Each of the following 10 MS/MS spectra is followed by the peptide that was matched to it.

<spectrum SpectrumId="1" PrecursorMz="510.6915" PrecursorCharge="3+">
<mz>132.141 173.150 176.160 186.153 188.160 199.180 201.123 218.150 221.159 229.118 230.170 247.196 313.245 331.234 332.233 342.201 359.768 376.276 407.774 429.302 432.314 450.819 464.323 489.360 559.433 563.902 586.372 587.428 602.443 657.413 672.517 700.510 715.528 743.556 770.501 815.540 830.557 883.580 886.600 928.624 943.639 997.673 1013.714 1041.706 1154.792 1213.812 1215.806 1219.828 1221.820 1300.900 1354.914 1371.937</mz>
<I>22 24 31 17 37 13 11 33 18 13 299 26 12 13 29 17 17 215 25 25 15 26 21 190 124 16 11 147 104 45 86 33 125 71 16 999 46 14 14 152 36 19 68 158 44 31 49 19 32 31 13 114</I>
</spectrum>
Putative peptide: [TMT6plex]-K[TMT6plex]IDILLK[TMT6plex]
Match confidence: 0.99
Modifications: a TMT 6/10/11-plex tag on the N-terminus, a TMT 6/10/11-plex tag on K1 and a TMT 6/10/11-plex tag on K7
Precursor mass error: +0.1 ppm
Cleavages seen: 6 of 6
Precursor neutral mass: 1529.053 Da
Interpreted peaks:
- 201.123: internal ID-CO
- 229.118: internal ID
- 230.170: whole tag
- 342.201: internal IDI
- 376.276: y1
- 489.360: y2
- 559.433: a1
- 587.428: b1
- 602.443: y3
- 672.517: a2
- 700.510: b2
- 715.528: y4
- 815.540: b3
- 830.557: y5
- 928.624: b4
- 943.639: y6
- 1013.714: a5
- 1041.706: b5
- 1154.792: b6

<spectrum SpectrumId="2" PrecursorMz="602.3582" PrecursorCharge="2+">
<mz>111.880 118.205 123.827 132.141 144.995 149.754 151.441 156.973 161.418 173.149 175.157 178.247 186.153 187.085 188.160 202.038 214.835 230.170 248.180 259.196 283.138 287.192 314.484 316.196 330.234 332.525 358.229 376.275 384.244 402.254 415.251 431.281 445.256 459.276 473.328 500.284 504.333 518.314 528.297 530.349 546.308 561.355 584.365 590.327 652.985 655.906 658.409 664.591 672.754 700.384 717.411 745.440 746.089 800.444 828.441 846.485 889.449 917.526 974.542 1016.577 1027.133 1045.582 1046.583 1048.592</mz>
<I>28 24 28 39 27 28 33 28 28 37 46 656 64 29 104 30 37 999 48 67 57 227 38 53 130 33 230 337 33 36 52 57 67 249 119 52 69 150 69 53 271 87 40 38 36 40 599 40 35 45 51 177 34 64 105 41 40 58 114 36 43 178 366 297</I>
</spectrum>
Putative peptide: [TMT6plex]-GATSPGQK[TMT6plex]
Match confidence: 0.99
Modifications: a TMT 6/10/11-plex tag on the N-terminus and a TMT 6/10/11-plex tag on K8
Precursor mass error: -0.5 ppm
Cleavages seen: 7 of 7
Precursor neutral mass: 1202.702 Da
Interpreted peaks:
- 230.170: whole tag
- 259.196: a1
- 283.138: internal PGQ
- 287.192: b1
- 330.234: a2
- 358.229: b2
- 376.275: y1
- 431.281: a3
- 459.276: b3
- 504.333: y2
- 518.314: a4
- 528.297: b4-H2O
- 546.308: b4
- 561.355: y3
- 658.409: y4
- 700.384: b6
- 745.440: y5
- 800.444: a7
- 828.441: b7
- 846.485: y6
- 917.526: y7

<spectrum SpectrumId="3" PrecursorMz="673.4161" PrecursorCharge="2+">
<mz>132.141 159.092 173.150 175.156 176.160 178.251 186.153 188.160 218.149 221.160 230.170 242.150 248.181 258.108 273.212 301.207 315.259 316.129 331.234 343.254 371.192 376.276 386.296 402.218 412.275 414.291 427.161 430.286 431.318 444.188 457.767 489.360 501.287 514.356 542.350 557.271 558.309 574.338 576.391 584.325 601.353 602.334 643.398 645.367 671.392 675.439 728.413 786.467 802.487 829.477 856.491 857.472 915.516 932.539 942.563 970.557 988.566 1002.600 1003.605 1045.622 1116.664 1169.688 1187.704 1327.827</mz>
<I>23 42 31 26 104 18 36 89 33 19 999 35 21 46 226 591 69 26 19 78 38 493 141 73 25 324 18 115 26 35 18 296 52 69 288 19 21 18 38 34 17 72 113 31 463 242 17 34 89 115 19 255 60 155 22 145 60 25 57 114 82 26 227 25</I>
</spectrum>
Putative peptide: [TMT6plex]-AIQEWLK[TMT6plex]
Match confidence: 0.99
Modifications: a TMT 6/10/11-plex tag on the N-terminus and a TMT 6/10/11-plex tag on K7
Precursor mass error: +0.4 ppm
Cleavages seen: 6 of 6
Precursor neutral mass: 1344.818 Da
Interpreted peaks:
- 159.092: imm. W
- 230.170: whole tag
- 242.150: internal IQ
- 258.108: internal QE
- 273.212: a1
- 301.207: b1
- 316.129: internal EW
- 371.192: internal IQE
- 376.276: y1
- 386.296: a2
- 414.291: b2
- 444.188: internal QEW
- 457.767: y5-H2O 2+
- 489.360: y2
- 514.356: a3
- 542.350: b3
- 557.271: internal IQEW
- 643.398: a4
- 671.392: b4
- 675.439: y3
- 786.467: y4-H2O
- 829.477: a5
- 857.472: b5
- 915.516: y5-NH3
- 932.539: y5
- 942.563: a6
- 970.557: b6
- 1045.622: y6

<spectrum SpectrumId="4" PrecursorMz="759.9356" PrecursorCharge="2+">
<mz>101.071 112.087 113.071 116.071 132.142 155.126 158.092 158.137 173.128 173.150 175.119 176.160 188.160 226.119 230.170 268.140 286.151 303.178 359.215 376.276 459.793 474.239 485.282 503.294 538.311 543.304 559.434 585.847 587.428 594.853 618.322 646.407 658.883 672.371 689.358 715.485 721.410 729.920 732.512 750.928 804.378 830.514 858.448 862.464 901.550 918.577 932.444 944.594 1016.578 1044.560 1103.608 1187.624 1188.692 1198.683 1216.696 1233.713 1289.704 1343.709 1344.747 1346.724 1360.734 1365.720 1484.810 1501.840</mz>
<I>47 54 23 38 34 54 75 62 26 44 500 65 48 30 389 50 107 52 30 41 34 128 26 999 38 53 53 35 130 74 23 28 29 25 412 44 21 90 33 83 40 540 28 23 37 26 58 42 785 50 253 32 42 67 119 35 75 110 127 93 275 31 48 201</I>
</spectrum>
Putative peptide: [TMT6plex]-K[TMT6plex]QDADSLQR
Match confidence: 0.99
Modifications: a TMT 6/10/11-plex tag on the N-terminus and a TMT 6/10/11-plex tag on K1
Precursor mass error: -0.1 ppm
Cleavages seen: 8 of 8
Precursor neutral mass: 1517.857 Da
Interpreted peaks:
- 101.071: imm. Q
- 112.087: imm. R-NH3
- 158.092: y1-NH3
- 175.119: y1
- 230.170: whole tag
- 286.151: y2-NH3
- 303.178: y2
- 485.282: y4-H2O
- 503.294: y4
- 543.304: b6-H2O 2+
- 559.434: a1
- 587.428: b1
- 618.322: y5
- 689.358: y6
- 715.485: b2
- 750.928: precursor-H2O 2+
- 804.378: y7
- 830.514: b3
- 901.550: b4
- 932.444: y8
- 1016.578: b5
- 1103.608: b6
- 1188.692: a7
- 1198.683: b7-H2O
- 1216.696: b7
- 1344.747: b8

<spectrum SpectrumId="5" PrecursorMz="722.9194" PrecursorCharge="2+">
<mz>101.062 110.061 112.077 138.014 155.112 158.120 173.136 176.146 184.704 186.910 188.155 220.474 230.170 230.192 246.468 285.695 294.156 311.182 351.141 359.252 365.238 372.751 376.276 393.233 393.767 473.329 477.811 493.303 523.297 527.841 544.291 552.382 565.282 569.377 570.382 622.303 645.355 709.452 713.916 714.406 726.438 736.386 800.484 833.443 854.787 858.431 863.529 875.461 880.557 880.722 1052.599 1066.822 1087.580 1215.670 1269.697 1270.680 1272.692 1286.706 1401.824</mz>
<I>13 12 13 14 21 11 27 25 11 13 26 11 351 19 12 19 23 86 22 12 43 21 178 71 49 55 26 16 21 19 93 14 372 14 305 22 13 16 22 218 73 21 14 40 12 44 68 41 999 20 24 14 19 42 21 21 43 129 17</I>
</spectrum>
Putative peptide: [TMT6plex]-YGDGPRPPK[TMT6plex]
Match confidence: 0.99
Modifications: a TMT 6/10/11-plex tag on the N-terminus and a TMT 6/10/11-plex tag on K9
Precursor mass error: +0.2 ppm
Cleavages seen: 6 of 8
Precursor neutral mass: 1443.824 Da
Interpreted peaks:
- 230.170: whole tag
- 311.182: internal GPR
- 359.252: y1-NH3
- 365.238: a1
- 376.276: y1
- 393.233: b1
- 473.329: y2
- 565.282: b3
- 570.382: y3
- 622.303: b4
- 709.452: y4-NH3
- 713.916: precursor-H2O 2+
- 714.406: precursor-NH3 2+
- 858.431: b6-NH3
- 863.529: y6-NH3
- 875.461: b6
- 880.557: y6
- 1052.599: y8

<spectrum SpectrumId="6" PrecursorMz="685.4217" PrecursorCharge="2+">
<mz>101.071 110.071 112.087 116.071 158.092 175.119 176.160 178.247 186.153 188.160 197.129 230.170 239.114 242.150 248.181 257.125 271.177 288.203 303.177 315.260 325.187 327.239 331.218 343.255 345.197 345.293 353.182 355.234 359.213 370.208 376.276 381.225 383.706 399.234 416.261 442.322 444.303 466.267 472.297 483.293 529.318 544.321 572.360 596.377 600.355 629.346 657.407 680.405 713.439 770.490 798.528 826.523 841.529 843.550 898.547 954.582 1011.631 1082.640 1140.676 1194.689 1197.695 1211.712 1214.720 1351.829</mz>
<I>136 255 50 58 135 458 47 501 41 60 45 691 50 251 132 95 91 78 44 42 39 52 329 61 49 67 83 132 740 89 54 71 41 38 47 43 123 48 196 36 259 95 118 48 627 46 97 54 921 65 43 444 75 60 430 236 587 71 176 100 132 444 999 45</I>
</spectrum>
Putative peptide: [TMT6plex]-EIGALLQQLR
Match confidence: 0.99
Modifications: a TMT 6/10/11-plex tag on the N-terminus
Precursor mass error: -0.2 ppm
Cleavages seen: 9 of 9
Precursor neutral mass: 1368.829 Da
Interpreted peaks:
- 101.071: imm. Q
- 112.087: imm. R-NH3
- 158.092: y1-NH3
- 175.119: y1
- 230.170: whole tag
- 242.150: internal LQ
- 257.125: internal QQ
- 271.177: y2-NH3
- 288.203: y2
- 331.218: a1
- 355.234: internal LLQ
- 359.213: b1
- 370.208: internal LQQ
- 399.234: y3-NH3
- 416.261: y3
- 444.303: a2
- 472.297: b2
- 483.293: internal LLQQ
- 529.318: b3
- 544.321: y4
- 572.360: a4
- 600.355: b4
- 657.407: y5
- 713.439: b5
- 770.490: y6
- 798.528: a6
- 826.523: b6
- 841.529: y7
- 898.547: y8
- 954.582: b7
- 1011.631: y9
- 1082.640: b8

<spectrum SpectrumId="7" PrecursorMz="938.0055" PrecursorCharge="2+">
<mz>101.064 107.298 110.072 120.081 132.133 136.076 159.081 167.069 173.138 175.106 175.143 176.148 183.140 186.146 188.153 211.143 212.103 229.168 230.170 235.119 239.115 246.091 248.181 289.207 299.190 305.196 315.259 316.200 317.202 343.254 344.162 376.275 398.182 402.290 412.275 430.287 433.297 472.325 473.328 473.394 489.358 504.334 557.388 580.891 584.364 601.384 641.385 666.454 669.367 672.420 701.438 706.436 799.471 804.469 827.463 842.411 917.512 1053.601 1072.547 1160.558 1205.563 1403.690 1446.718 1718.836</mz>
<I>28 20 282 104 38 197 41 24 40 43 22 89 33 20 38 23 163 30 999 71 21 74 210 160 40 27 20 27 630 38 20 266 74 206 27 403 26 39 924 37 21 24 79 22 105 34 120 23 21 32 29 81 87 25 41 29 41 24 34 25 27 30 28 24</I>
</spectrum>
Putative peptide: [TMT6plex]-SLPNWMNMAQPK[TMT6plex]
Match confidence: 0.99
Modifications: a TMT 6/10/11-plex tag on the N-terminus and a TMT 6/10/11-plex tag on K12
Precursor mass error: +0.9 ppm
Cleavages seen: 10 of 11
Precursor neutral mass: 1873.996 Da
Interpreted peaks:
- 211.143: internal LP
- 212.103: internal PN
- 230.170: whole tag
- 246.091: internal MN
- 289.207: a1
- 317.202: b1
- 376.275: y1
- 398.182: internal PNW
- 402.290: a2
- 412.275: b2-H2O
- 430.287: b2
- 473.328: y2
- 584.364: y3-NH3
- 601.384: y3
- 641.385: b4
- 672.420: y4
- 799.471: a5
- 827.463: b5
- 917.512: y6
- 1072.547: b7

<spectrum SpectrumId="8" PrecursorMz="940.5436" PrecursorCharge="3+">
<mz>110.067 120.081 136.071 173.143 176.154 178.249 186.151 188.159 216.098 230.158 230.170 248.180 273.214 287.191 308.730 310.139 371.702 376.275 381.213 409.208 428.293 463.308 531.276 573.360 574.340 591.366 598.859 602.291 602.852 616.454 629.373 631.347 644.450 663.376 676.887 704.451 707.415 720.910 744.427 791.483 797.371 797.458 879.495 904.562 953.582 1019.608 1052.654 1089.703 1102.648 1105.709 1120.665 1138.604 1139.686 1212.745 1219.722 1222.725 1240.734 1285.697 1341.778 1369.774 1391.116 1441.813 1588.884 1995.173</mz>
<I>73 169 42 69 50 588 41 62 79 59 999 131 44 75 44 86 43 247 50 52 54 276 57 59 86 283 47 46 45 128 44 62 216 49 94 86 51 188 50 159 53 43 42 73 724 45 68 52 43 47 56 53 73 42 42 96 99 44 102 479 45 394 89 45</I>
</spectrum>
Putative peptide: [TMT6plex]-GK[TMT6plex]PPDVSTEAFLTNLSIQSK[TMT6plex]
Match confidence: 0.99
Modifications: a TMT 6/10/11-plex tag on the N-terminus, a TMT 6/10/11-plex tag on K2 and a TMT 6/10/11-plex tag on K20
Precursor mass error: +1.4 ppm
Cleavages seen: 14 of 19
Precursor neutral mass: 2818.609 Da
Interpreted peaks:
- 120.081: imm. F
- 216.098: internal TN
- 230.170: whole tag
- 287.191: b1
- 310.139: internal PPD
- 376.275: y1
- 409.208: internal PPDV
- 463.308: y2
- 573.360: y3-H2O
- 574.340: y3-NH3
- 591.366: y3
- 616.454: a2
- 644.450: b2
- 704.451: y4
- 720.910: b10 2+
- 791.483: y5
- 904.562: y6
- 953.582: b5
- 1052.654: b6
- 1139.686: b7
- 1222.725: b8-H2O
- 1240.734: b8
- 1341.778: a9
- 1369.774: b9

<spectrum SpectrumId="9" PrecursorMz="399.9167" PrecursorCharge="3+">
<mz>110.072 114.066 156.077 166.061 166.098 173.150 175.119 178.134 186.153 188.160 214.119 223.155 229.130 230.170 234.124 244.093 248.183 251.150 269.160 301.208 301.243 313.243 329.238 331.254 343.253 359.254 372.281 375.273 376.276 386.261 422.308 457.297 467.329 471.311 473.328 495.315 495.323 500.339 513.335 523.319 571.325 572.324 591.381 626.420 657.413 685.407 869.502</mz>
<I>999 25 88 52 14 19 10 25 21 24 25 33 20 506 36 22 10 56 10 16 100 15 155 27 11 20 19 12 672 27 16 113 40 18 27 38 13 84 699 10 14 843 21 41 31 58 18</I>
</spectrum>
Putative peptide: [TMT6plex]-VAGDLHK[TMT6plex]
Match confidence: 0.98
Modifications: a TMT 6/10/11-plex tag on the N-terminus and a TMT 6/10/11-plex tag on K7
Precursor mass error: -0.0 ppm
Cleavages seen: 5 of 6
Precursor neutral mass: 1196.728 Da
Interpreted peaks:
- 110.072: imm. H
- 223.155: internal LH-CO
- 230.170: whole tag
- 244.093: internal AGD
- 251.150: internal LH
- 301.243: a1
- 329.238: b1
- 372.281: a2
- 376.276: y1
- 457.297: b3
- 495.323: y2-H2O
- 513.335: y2
- 572.324: b4
- 626.420: y3
- 657.413: a5
- 685.407: b5
- 869.502: y6

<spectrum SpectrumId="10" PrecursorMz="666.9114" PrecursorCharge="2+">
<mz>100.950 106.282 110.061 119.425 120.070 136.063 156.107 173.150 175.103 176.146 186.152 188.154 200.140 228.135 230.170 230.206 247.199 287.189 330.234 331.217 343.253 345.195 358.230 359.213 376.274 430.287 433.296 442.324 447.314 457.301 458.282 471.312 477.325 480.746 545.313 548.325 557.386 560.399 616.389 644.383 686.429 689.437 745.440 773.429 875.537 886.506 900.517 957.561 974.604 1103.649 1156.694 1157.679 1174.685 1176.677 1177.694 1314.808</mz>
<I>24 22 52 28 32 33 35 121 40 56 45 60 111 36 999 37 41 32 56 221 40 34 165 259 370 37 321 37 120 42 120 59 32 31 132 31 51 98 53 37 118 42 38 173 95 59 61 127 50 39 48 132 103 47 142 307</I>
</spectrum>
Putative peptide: [TMT6plex]-EVSVELAK[TMT6plex]
Match confidence: 0.99
Modifications: a TMT 6/10/11-plex tag on the N-terminus and a TMT 6/10/11-plex tag on K8
Precursor mass error: +1.2 ppm
Cleavages seen: 7 of 7
Precursor neutral mass: 1331.808 Da
Interpreted peaks:
- 230.170: whole tag
- 331.217: a1
- 359.213: b1
- 376.274: y1
- 430.287: a2
- 447.314: y2
- 458.282: b2
- 545.313: b3
- 560.399: y3
- 616.389: a4
- 644.383: b4
- 689.437: y4
- 773.429: b5
- 875.537: y6
- 886.506: b6
- 957.561: b7
- 974.604: y7

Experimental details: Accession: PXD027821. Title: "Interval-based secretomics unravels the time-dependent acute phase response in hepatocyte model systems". The sample was sourced from Homo sapiens. The study measures time-resolved protein secretion of the hepatocyte cell lines HepG2 and HepaRG after acute-phase stimulation with IL1b or IL6, using short serum-free collection windows over several days. It also tests ADAM and matrix metalloprotease inhibitors, such as TAPI-0, for their effect on cell surface shedding. Samples were multiplexed with TMT labels. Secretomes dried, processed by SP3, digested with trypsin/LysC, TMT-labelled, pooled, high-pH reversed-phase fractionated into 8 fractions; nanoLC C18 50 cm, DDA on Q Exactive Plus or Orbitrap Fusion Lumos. Enzyme used for proteolysis: trypsin.